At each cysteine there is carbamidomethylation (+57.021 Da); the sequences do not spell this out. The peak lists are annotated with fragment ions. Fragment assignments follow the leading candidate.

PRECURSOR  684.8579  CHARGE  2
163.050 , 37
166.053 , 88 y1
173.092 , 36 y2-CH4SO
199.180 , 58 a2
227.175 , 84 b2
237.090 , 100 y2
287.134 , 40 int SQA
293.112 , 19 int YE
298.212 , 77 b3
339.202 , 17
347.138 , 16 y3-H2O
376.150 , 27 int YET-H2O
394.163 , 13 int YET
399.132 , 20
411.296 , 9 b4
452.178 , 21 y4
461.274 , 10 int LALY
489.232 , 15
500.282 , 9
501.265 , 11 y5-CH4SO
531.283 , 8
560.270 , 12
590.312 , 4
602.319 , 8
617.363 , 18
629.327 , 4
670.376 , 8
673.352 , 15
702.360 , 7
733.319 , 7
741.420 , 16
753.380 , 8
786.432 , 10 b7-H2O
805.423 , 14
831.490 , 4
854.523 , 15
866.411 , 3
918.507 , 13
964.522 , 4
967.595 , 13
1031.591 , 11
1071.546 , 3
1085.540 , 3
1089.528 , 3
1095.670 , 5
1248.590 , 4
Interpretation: LLALYETISQAM[+15.9949] - 99%
Mods: oxidation on M12; Theoretical neutral mass: 1367.7007 Da; Precursor mass error: +0.4 ppm; Bonds covered: 6 of 11; Observed mass: 1367.701 Da; Termini: one end was not made by the enzyme; Order not fixed by the main ion series: Y5-I8, S9-Q10

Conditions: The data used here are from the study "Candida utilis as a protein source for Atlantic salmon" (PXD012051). The sample was obtained from Salmo salar. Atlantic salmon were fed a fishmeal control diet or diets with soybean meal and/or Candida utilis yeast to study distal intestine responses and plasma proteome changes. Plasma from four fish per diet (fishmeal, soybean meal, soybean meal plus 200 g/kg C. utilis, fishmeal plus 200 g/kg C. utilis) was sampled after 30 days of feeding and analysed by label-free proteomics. Conditions of this sample: material: blood plasma. Digestion: trypsin. Source instrument: Q Exactive.